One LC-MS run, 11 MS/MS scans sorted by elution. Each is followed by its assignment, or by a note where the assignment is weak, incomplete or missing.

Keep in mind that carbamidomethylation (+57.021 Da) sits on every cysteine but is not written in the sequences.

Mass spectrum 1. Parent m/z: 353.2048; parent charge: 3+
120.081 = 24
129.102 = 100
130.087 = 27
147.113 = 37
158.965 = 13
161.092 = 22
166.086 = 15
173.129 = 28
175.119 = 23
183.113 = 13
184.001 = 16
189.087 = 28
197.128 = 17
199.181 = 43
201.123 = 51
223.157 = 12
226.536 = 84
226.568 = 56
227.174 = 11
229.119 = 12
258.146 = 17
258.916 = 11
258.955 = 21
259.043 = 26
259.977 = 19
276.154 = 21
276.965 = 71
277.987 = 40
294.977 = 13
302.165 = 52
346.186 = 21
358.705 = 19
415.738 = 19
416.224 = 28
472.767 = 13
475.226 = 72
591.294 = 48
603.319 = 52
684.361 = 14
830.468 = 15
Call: IIDLKENGR
Estimated probability: 99%
Not ruled out: none in contention
Modifications: none | Chemical formula: C45H80N14O15 | Precursor error: -0.2 ppm | Matched intensity: 27% | Bonds covered: 7 of 8 | Measured neutral mass: 1056.593 Da | Order taken from the database: N7-G8
Matched peaks: 475.226 y4, 603.319 y5, 302.165 y5++, 199.181 a2, 416.224 y7++, 175.119 y1, 346.186 y3, 358.705 y6++, 472.767 y8++, 227.174 b2

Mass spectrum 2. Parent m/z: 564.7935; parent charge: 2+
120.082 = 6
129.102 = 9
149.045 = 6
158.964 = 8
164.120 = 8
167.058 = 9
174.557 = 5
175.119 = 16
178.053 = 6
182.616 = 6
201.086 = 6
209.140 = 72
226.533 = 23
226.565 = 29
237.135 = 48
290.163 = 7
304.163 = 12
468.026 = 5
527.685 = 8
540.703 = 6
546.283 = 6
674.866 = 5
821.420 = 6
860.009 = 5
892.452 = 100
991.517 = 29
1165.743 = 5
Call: HVAQFIEER
Estimated probability: 99%
Not ruled out: none in contention
Modifications: none | Chemical formula: C50H77N15O15 | Precursor error: +0.1 ppm | Matched intensity: 67% | Bonds covered: 6 of 8 | Measured neutral mass: 1127.572 Da | Order taken from the database: Q4-F5, I6-E7
Matched peaks: 892.452 y7, 209.140 a2, 237.135 b2, 991.517 y8, 175.119 y1, 304.163 y2, 290.163 b3-H2O, 821.420 y6, 120.082 imm. F, 546.283 y4

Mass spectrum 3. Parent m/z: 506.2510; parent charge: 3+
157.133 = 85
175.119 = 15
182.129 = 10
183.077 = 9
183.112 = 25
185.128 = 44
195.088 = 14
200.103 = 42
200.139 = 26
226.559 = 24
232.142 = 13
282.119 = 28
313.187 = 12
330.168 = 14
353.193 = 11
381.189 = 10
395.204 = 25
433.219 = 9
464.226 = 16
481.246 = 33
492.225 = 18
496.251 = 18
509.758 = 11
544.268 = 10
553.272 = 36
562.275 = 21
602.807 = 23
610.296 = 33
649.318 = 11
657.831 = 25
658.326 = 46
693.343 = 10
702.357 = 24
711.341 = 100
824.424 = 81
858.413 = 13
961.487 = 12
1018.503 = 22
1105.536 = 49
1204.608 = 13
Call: VGDRVAMEPGAVCR
Estimated probability: 60%
Not ruled out: none in contention
Measured neutral mass: 1515.731 Da
Matched peaks: 562.275 y5, 175.119 y1, 330.168 y6++, 858.413 b8
Likely interfering peptide: LAQVSGHLTNTYGR (3+), giving 185.128 b2, 232.142 y2, 313.187 b3, 395.204 y3, 496.251 y4, 610.296 y5, 711.341 y6, 824.424 y7, 961.487 y8, 1018.503 y9, 1105.536 y10, 1204.608 y11

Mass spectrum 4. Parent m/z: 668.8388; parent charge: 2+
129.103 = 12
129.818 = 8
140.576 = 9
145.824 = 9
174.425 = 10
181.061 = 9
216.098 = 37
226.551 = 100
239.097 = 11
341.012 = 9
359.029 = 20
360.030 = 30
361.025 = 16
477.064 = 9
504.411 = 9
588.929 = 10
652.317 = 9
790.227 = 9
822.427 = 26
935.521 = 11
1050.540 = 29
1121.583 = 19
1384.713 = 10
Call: SQADITSSTASLR
Estimated probability: 90%
Not ruled out: none in contention
Modifications: none | Chemical formula: C53H93N17O23 | Precursor error: +0.0 ppm | Matched intensity: 29% | Bonds covered: 4 of 12 | Measured neutral mass: 1335.663 Da | Order taken from the database: S1-Q2, T6-R13
Matched peaks: 216.098 b2, 1050.540 y10, 822.427 y8, 1121.583 y11, 935.521 y9

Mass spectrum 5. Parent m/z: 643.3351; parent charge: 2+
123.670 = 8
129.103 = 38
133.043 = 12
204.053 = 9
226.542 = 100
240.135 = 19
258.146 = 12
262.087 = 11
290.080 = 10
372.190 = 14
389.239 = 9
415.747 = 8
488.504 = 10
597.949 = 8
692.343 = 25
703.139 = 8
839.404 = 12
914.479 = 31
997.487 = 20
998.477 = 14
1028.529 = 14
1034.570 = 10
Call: EKNPADEILEK
Estimated probability: 90%
Not ruled out: none in contention
Modifications: none | Chemical formula: C55H92N14O21 | Precursor error: -0.4 ppm | Matched intensity: 34% | Bonds covered: 3 of 10 | Measured neutral mass: 1284.656 Da | Order taken from the database: E1-K2, P4-I8, L9-K11
Matched peaks: 129.103 y1-H2O, 914.479 y8, 240.135 b2-H2O, 1028.529 y9, 372.190 b3, 258.146 b2, 389.239 y3

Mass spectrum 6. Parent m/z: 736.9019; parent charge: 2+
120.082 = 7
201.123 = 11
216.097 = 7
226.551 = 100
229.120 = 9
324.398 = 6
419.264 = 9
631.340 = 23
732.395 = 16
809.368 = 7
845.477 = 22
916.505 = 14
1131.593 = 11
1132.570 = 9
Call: LDLNTALTPDKGSK
Estimated probability: 99%
Not ruled out: none in contention
Modifications: none | Chemical formula: C63H109N17O23 | Precursor error: +0.7 ppm | Matched intensity: 49% | Bonds covered: 7 of 13 | Measured neutral mass: 1471.789 Da | Order taken from the database: L1-D2, N4-T5, P9-D10, K11-K14
Matched peaks: 631.340 y6, 845.477 y8, 732.395 y7, 916.505 y9, 1131.593 y11, 201.123 a2, 229.120 b2, 419.264 y4, 216.097 internal NT

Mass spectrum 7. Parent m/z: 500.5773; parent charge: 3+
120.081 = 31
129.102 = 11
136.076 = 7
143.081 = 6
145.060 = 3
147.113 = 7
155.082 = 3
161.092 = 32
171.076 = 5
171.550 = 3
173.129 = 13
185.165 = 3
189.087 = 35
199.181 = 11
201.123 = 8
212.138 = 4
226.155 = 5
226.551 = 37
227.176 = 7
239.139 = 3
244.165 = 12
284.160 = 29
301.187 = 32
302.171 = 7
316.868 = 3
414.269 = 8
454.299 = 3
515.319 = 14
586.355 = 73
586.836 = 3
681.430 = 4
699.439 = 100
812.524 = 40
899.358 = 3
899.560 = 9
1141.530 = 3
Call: FGPEHEDSFPPIK
Estimated probability: 80%
Not ruled out: FGPEHEDSFPIPK [10%]
These differ by one swap of neighbours.
Measured neutral mass: 1498.710 Da
Matched peaks (first sequence): 301.187 y5++, 120.081 imm. F, 129.102 y1-H2O, 147.113 y1, 454.299 y4, 899.358 b8
Likely interfering peptide: TSIIATIGPK (2+), giving 189.087 b2, 244.165 y2, 302.171 b3, 414.269 y4, 515.319 y5, 586.355 y6, 699.439 y7, 812.524 y8, 899.560 y9

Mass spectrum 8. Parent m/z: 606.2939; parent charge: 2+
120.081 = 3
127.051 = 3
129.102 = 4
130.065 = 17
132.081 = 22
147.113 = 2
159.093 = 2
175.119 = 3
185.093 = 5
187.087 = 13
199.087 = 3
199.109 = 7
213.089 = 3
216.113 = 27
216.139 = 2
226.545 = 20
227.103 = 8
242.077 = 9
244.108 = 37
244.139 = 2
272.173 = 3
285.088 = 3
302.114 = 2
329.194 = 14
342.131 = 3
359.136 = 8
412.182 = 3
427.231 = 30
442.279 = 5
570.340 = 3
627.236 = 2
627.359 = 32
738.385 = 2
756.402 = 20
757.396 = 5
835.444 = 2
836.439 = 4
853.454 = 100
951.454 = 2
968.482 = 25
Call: GWDPEGQLGPR
Estimated probability: 99%
Not ruled out: none in contention
Modifications: none | Chemical formula: C53H78N16O17 | Precursor error: +0.1 ppm | Matched intensity: 75% | Bonds covered: 9 of 10 | Measured neutral mass: 1210.573 Da | Order taken from the database: G1-W2
Matched peaks: 853.454 y8, 244.108 b2, 627.359 y6, 427.231 y8++, 216.113 a2, 968.482 y9, 756.402 y7, 329.194 y3, 227.103 internal PE, 359.136 b3, 199.109 internal PE-CO, 442.279 y4, 185.093 internal DP-CO, 175.119 y1, 213.089 internal DP, 272.173 y2, 412.182 internal PEGQ, 342.131 internal DPE, 570.340 y5, 302.114 internal WD, 835.444 y8-H2O, 159.093 imm. W, 951.454 y9-NH3, 738.385 y7-H2O

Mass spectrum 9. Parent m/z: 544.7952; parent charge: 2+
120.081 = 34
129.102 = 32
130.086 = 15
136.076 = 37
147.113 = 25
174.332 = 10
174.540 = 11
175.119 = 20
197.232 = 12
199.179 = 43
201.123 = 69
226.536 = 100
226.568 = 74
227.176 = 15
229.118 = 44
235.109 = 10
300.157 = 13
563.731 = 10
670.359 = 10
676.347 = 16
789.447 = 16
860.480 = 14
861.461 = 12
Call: DLALDVDVTK
Estimated probability: 90%
Not ruled out: none in contention
Modifications: none | Chemical formula: C47H81N11O18 | Precursor error: -0.2 ppm | Matched intensity: 38% | Bonds covered: 4 of 9 | Measured neutral mass: 1087.576 Da | Order taken from the database: D1-L2, D5-T9
Matched peaks: 201.123 a2, 229.118 b2, 129.102 y1-H2O, 147.113 y1, 676.347 y6, 789.447 y7, 130.086 y1-NH3, 860.480 y8, 300.157 b3

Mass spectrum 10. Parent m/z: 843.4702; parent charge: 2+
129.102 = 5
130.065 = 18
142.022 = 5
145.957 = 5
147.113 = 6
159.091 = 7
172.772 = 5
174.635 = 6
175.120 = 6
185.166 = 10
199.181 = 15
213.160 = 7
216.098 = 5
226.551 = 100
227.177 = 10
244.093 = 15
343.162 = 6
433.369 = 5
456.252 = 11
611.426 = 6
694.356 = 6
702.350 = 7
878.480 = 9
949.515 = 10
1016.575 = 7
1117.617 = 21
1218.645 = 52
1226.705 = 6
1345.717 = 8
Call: IVQDITEDQGLTLLK
Estimated probability: 90%
Not ruled out: none in contention
Modifications: none | Chemical formula: C74H128N18O26 | Precursor error: +0.7 ppm | Matched intensity: 19% | Bonds covered: 6 of 14 | Measured neutral mass: 1684.926 Da | Order taken from the database: I1-V2, E7-L14
Matched peaks: 1117.617 y10, 456.252 b4, 185.166 a2, 1345.717 y12, 213.160 b2, 1016.575 y9, 147.113 y1, 129.102 y1-H2O
Likely interfering peptide: IINEPTAAAIAYGLDR (2+), giving 175.120 y1, 227.177 b2, 694.356 y6, 878.480 y8, 949.515 y9, 1218.645 y12

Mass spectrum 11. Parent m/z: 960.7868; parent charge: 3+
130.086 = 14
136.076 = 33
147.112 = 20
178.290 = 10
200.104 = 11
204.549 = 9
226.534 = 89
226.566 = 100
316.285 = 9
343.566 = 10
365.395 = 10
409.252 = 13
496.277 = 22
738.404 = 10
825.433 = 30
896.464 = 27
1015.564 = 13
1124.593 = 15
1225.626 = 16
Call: QAILSETGGGETTSCYTDLASELSYVK
Estimated probability: 90%
Not ruled out: none in contention
Modifications: only the fixed ones | Chemical formula: C122H194N30O48S | Precursor error: +0.1 ppm | Matched intensity: 46% | Bonds covered: 9 of 26 | Measured neutral mass: 2879.339 Da | Order taken from the database: Q1-A2, I3-Y16, D18-L19, E22-L23, Y25-V26
Matched peaks: 136.076 imm. Y, 825.433 y7, 896.464 y8, 496.277 y4, 147.112 y1, 1225.626 y11, 1124.593 y10, 130.086 y1-NH3, 409.252 y3, 200.104 b2, 738.404 y6

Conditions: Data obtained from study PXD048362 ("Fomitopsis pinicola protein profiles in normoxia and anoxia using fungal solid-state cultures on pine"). The sample was taken from Fomitopsis pinicola. For digestion, trypsin was used. Measured on Orbitrap Exploris 480.